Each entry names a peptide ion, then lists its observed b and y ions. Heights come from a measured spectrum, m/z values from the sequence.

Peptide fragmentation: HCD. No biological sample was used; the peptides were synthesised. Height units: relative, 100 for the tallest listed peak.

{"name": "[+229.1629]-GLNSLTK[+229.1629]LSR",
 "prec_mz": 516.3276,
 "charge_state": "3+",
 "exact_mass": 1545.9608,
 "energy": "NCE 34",
 "productMz": [175.119, 262.151, 287.192, 366.750, 375.235, 400.276, 417.274, 473.816, 514.319, 517.332, 574.353, 586.874, 601.351, 630.896, 643.416, 686.932, 714.435, 732.493, 815.482, 833.541, 946.625, 1033.657, 1147.700],
 "y": [88, 14, 21, 7, 12, 29, 10, 10, 52, 14, 26, 100, 95, 19, 43, 90, 21, 7, 17, 19, 7, 7, 10],
 "assignment": ["y1+", "y2+", "b1+", "y4++", "y3+", "b2+", "y5++", "y6++", "b3+", "y7++", "y8++", "b7++", "b4+", "y9++", "b8++", "b9++", "b5+", "y4+", "b6+", "y5+", "y6+", "y7+", "y8+"]}

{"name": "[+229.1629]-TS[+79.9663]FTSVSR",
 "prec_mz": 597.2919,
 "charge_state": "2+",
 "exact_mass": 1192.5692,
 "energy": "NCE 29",
 "productMz": [175.119, 262.151, 331.218, 361.219, 448.251, 498.216, 549.299, 645.285, 696.367, 746.332, 932.433, 1019.465],
 "y": [99, 37, 38, 21, 33, 38, 84, 6, 100, 5, 4, 6],
 "assignment": ["y1+", "y2+", "b1+", "y3+", "y4+", "b2+", "y5+", "b3+", "y6+", "b4+", "b6+", "b7+"]}

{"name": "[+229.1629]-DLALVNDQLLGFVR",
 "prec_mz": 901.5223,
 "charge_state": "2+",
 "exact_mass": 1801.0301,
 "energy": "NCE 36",
 "productMz": [175.119, 274.187, 345.197, 421.256, 458.281, 478.277, 529.318, 591.361, 642.402, 704.445, 741.471, 832.504, 855.514, 947.531, 970.541, 1061.574, 1098.599, 1160.642, 1211.683, 1273.726, 1324.767, 1344.763, 1381.789, 1457.848, 1528.857, 1627.926],
 "y": [37, 6, 96, 4, 56, 17, 98, 11, 87, 8, 50, 100, 14, 12, 50, 43, 25, 39, 15, 36, 8, 39, 7, 37, 3, 6],
 "assignment": ["y1+", "y2+", "b1+", "y3+", "b2+", "y4+", "b3+", "y5+", "b4+", "y6+", "b5+", "y7+", "b6+", "y8+", "b7+", "y9+", "b8+", "y10+", "b9+", "y11+", "b10+", "y12+", "b11+", "y13+", "b12+", "b13+"]}

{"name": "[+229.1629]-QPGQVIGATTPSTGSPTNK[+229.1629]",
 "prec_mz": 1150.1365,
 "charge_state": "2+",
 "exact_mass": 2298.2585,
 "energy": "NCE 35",
 "productMz": [358.229, 376.276, 455.282, 490.319, 512.303, 559.306, 591.366, 640.362, 688.419, 724.383, 739.430, 775.451, 832.473, 852.514, 909.536, 933.520, 971.526, 980.573, 1020.552, 1081.620, 1117.605, 1182.668, 1218.653, 1319.700, 1366.753, 1390.738, 1447.759, 1560.843, 1611.854, 1659.911, 1923.997, 1942.044],
 "y": [100, 23, 5, 13, 7, 2, 2, 35, 58, 1, 38, 12, 20, 22, 10, 11, 9, 12, 5, 12, 84, 17, 18, 17, 2, 8, 35, 15, 5, 4, 3, 14],
 "assignment": ["b1+", "y1+", "b2+", "y2+", "b3+", "y9++", "y3+", "b4+", "y4+", "y13++", "b5+", "y5+", "y6+", "b6+", "b7+", "y7+", "y18++", "b8+", "y8+", "b9+", "y9+", "b10+", "y10+", "y11+", "b12+", "y12+", "y13+", "y14+", "b15+", "y15+", "b18+", "y18+"]}

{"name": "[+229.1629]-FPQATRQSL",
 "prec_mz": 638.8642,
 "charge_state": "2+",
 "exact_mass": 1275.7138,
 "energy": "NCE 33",
 "productMz": [377.239, 465.772, 602.350, 673.387, 900.490],
 "y": [100, 22, 11, 11, 78],
 "assignment": ["b1+", "b6++", "b3+", "b4+", "y8+"]}

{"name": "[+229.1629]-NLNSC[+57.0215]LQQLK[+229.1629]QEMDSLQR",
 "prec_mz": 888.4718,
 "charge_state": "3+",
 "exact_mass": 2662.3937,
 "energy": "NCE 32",
 "productMz": [175.119, 303.178, 344.213, 416.262, 457.297, 503.294, 571.340, 618.321, 658.372, 682.364, 738.906, 749.361, 802.935, 818.403, 829.477, 866.964, 878.404, 893.506, 923.506, 931.487, 958.027, 1003.522, 1006.462, 1023.547, 1047.038, 1059.545, 1081.061, 1104.059, 1124.577, 1160.601, 1181.119, 1187.604, 1245.148, 1363.720],
 "y": [27, 6, 20, 4, 12, 100, 10, 6, 5, 10, 8, 12, 9, 14, 34, 7, 10, 13, 5, 8, 21, 7, 11, 4, 7, 7, 69, 10, 6, 8, 6, 5, 17, 5],
 "assignment": ["y1+", "y2+", "b1+", "y3+", "b2+", "y4+", "b3+", "y5+", "b4+", "y9++", "y10++", "y6+", "y11++", "b5+", "b10++", "y12++", "y7+", "b11++", "y13++", "b6+", "b12++", "y14++", "y8+", "b13++", "y15++", "b7+", "b14++", "y16++", "b15++", "y17++", "b16++", "b8+", "b17++", "y9+"]}

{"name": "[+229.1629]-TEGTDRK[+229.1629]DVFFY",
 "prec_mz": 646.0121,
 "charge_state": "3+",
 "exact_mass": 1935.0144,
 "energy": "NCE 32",
 "productMz": [182.081, 329.150, 331.218, 445.232, 460.260, 517.282, 602.340, 623.861, 659.853, 681.375, 730.909, 733.357, 738.888, 803.409, 804.443, 877.978, 889.458, 1047.571],
 "y": [16, 25, 7, 7, 23, 5, 84, 5, 5, 18, 11, 43, 36, 20, 18, 11, 100, 9],
 "assignment": ["y1+", "y2+", "b1+", "b6++", "b2+", "b3+", "y7++", "b7++", "y8++", "b8++", "b9++", "b5+", "y10++", "y11++", "b10++", "b11++", "b6+", "y6+"]}

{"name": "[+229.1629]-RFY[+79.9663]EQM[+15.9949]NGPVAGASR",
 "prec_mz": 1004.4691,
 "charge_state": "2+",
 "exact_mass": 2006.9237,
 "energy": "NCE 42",
 "productMz": [175.119, 262.151, 333.188, 386.271, 390.210, 461.247, 533.340, 657.368, 676.289, 714.389, 774.349, 776.369, 828.432, 905.412, 1033.471],
 "y": [100, 22, 15, 68, 40, 40, 14, 32, 8, 52, 7, 12, 44, 26, 19],
 "assignment": ["y1+", "y2+", "y3+", "b1+", "y4+", "y5+", "b2+", "y7+", "b8++", "y8+", "b10++", "b3+", "y9+", "b4+", "b5+"]}

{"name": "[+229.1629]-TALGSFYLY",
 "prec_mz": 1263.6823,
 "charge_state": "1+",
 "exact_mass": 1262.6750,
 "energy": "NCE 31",
 "productMz": [295.165, 331.218, 402.255, 458.229, 515.339, 572.361, 659.393, 806.461, 969.524, 1082.608],
 "y": [2, 26, 62, 1, 60, 45, 81, 87, 100, 43],
 "assignment": ["y2+", "b1+", "b2+", "y3+", "b3+", "b4+", "b5+", "b6+", "b7+", "b8+"]}

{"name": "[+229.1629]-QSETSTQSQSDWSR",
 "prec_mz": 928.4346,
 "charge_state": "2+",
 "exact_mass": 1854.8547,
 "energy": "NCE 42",
 "productMz": [175.119, 262.151, 358.229, 445.261, 448.230, 563.257, 574.303, 650.289, 675.351, 762.383, 778.348, 863.431, 865.380, 991.489, 993.438, 1078.521, 1094.486, 1181.518, 1206.580, 1282.566, 1408.639, 1411.608, 1498.641],
 "y": [41, 12, 43, 16, 100, 4, 24, 5, 13, 11, 3, 8, 5, 6, 2, 3, 2, 4, 2, 4, 2, 1, 3],
 "assignment": ["y1+", "y2+", "b1+", "b2+", "y3+", "y4+", "b3+", "y5+", "b4+", "b5+", "y6+", "b6+", "y7+", "b7+", "y8+", "b8+", "y9+", "y10+", "b9+", "y11+", "b11+", "y12+", "y13+"]}

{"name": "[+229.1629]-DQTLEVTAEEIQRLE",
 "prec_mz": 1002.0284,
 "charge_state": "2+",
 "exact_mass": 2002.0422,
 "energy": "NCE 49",
 "productMz": [148.060, 261.145, 345.197, 417.246, 473.256, 545.304, 574.303, 658.388, 687.387, 787.431, 816.430, 915.498, 1016.546, 1087.583, 1088.558],
 "y": [5, 6, 100, 6, 48, 6, 50, 8, 30, 5, 50, 8, 3, 2, 2],
 "assignment": ["y1+", "y2+", "b1+", "y3+", "b2+", "y4+", "b3+", "y5+", "b4+", "y6+", "b5+", "b6+", "b7+", "b8+", "y9+"]}

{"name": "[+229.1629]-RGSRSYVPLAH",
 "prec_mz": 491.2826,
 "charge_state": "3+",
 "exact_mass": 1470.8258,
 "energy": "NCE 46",
 "productMz": [156.077, 227.114, 343.717, 386.271, 387.233, 437.251, 468.764, 518.298, 530.325, 536.319, 566.825, 623.367, 936.521, 1132.642],
 "y": [100, 13, 3, 2, 3, 2, 14, 7, 1, 2, 10, 4, 1, 1],
 "assignment": ["y1+", "y2+", "b4++", "b1+", "b5++", "y4+", "b6++", "b7++", "b3+", "y5+", "b8++", "b9++", "b6+", "b8+"]}

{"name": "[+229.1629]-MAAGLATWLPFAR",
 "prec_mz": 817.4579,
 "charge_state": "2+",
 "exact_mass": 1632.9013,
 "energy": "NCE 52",
 "productMz": [175.119, 246.156, 361.211, 393.224, 432.248, 490.277, 503.285, 560.306, 603.361, 673.390, 744.428, 789.441, 845.475],
 "y": [68, 12, 78, 4, 64, 24, 44, 100, 5, 56, 36, 3, 15],
 "assignment": ["y1+", "y2+", "b1+", "y3+", "b2+", "y4+", "b3+", "b4+", "y5+", "b5+", "b6+", "y6+", "b7+"]}

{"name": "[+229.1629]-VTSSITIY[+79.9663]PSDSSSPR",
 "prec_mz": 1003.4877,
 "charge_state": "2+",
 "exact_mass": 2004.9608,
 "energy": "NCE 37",
 "productMz": [175.119, 272.172, 329.239, 359.204, 430.286, 446.236, 517.318, 533.268, 604.350, 648.295, 717.434, 735.327, 818.482, 832.380, 931.566, 1075.409, 1174.596, 1188.493, 1289.541, 1402.625, 1473.708, 1489.657, 1576.689, 1677.737, 1831.856],
 "y": [17, 39, 59, 13, 26, 10, 19, 100, 42, 8, 26, 2, 29, 21, 13, 7, 10, 5, 9, 2, 2, 2, 2, 3, 2],
 "assignment": ["y1+", "y2+", "b1+", "y3+", "b2+", "y4+", "b3+", "y5+", "b4+", "y6+", "b5+", "y7+", "b6+", "y8+", "b7+", "y9+", "b8+", "y10+", "y11+", "y12+", "b11+", "y13+", "y14+", "y15+", "b15+"]}